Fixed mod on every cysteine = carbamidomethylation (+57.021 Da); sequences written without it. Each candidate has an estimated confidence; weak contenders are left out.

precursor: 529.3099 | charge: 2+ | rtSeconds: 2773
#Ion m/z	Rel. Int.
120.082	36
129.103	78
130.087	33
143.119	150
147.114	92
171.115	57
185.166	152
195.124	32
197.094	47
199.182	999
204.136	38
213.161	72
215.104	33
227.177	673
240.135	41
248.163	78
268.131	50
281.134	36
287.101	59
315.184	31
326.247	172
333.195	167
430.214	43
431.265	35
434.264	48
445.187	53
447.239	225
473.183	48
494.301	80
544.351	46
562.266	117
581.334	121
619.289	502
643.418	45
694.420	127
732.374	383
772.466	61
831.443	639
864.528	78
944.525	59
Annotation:
- 147.114: y1 +K
- 333.195: y2 +W
- 447.239: y3 +N
- 562.266: y4 +N(+0.98)
- 619.289: y5 +G
- 732.374: y6 +L
- 831.443: y7 +V
- 944.525: y8 +I
- 227.177: b2 +II
- 326.247: b3 +V
- 129.103: y1-H2O
- 130.087: y1-NH3
- 315.184: y2-H2O
- 430.214: y3-NH3
- 199.182: a2
- 143.119: internal LG-CO
- 171.115: internal LG
- 185.166: internal IV-CO
- 213.161: internal IV
- 287.101: internal GN(+0.98)N
- 473.183: internal GN(+0.98)NW
Peptide candidates: {"IIVLGN(+0.98)NWK": "firm"}
PTMs: deamidation on N6
Theoretical neutral mass: 1056.5968 Da
Bonds covered: 8 of 8
Species: Homo sapiens
Precursor neutral mass: 1056.605 Da
Order not fixed by the main ion series: none

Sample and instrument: Sample source (organism): Homo sapiens. The protein sample was treated with trypsin for digestion. Fragmentation by HCD.